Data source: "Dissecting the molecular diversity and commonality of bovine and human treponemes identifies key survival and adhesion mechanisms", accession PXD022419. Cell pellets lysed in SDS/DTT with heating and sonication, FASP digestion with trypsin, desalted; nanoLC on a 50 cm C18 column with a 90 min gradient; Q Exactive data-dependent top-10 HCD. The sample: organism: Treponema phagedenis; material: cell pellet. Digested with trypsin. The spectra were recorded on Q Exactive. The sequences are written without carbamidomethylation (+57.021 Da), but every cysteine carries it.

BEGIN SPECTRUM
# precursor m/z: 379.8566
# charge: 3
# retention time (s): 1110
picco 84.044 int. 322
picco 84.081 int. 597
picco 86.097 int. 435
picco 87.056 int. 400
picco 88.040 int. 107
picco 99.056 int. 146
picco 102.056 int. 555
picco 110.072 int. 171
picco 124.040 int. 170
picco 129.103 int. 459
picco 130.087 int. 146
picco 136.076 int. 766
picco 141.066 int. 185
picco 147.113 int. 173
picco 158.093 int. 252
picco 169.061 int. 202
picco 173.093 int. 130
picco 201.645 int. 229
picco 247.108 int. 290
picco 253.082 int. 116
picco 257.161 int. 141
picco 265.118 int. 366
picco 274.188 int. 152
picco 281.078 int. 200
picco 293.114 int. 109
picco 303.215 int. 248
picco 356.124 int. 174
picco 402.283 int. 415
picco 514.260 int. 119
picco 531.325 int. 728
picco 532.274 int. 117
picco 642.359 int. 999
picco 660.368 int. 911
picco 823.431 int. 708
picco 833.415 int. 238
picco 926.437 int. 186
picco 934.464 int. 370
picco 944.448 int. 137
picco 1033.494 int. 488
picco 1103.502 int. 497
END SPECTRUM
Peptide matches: {"NAEYEEVRK": 0.99}
Modifications: none | Calculated monoisotopic mass: 1136.5462 Da | Explained intensity: 70% | Bonds covered: 6 of 8 | Source protein: Nucleic acid-binding protein (FUT82_13300, A0A0B7GRU6) | Precursor neutral mass: 1136.548 Da
Fragment annotation: 147.11 y1 | 303.22 y2 | 402.28 y3 | 201.65 y3(2+) | 531.33 y4 | 660.37 y5 | 823.43 y6 | 129.10 y1-H2O | 130.09 y1-NH3 | 257.16 y4-H2O(2+) | 642.36 y5-H2O | 934.46 y7-H2O | 169.06 b2-NH3 | 87.06 a1 | 158.09 a2 | 265.12 internal EY-CO | 293.11 internal EY | 514.26 internal EEVR | 84.04 Imm-E-H2O | 84.08 Imm-K-NH3 | 102.06 Imm-E | 136.08 Imm-Y